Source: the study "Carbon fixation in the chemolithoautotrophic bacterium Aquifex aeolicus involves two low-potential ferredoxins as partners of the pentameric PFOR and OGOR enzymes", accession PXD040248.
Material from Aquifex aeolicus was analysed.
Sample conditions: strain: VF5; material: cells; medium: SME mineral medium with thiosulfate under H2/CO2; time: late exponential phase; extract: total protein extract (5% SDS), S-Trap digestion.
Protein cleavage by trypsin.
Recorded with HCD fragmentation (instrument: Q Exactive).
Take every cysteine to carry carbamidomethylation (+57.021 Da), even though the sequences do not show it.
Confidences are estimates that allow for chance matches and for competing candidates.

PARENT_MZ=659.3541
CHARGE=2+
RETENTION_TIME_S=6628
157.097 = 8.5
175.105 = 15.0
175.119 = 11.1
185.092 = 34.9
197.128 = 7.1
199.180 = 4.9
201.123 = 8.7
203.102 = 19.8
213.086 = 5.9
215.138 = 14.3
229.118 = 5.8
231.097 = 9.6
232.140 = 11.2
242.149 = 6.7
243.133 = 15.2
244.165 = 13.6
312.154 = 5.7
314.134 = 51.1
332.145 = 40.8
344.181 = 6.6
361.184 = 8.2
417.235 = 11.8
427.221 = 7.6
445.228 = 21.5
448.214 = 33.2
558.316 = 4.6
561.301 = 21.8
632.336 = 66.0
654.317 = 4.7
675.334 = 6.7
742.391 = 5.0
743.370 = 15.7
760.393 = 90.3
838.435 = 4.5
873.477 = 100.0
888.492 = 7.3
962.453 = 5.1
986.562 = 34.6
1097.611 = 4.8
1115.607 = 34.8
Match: TTEILQALSEGR
Posterior probability: 0.99
Modified residues: none; Formula: C55H96N16O21; Theoretical neutral mass: 1316.6936 Da; Precursor mass error: +0.0 ppm; Share of listed intensity explained: 90%; Bonds covered: 10 of 11; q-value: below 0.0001
Identified fragments:
ion	m/z
a2	175.105
y1	175.119
b2-H2O	185.092
internal LS	201.123
b2	203.102
internal TE-H2O	213.086
internal EI-CO	215.138
internal TE	231.097
y2	232.140
internal LQ	242.149
internal EI	243.133
b3-H2O	314.134
b3	332.145
internal TEI	344.181
y3	361.184
a4	417.235
b4-H2O	427.221
b4	445.228
y4	448.214
b5	558.316
y5	561.301
y6	632.336
y7-H2O	742.391
y7-NH3	743.370
y7	760.393
y8	873.477
y9	986.562
y10	1115.607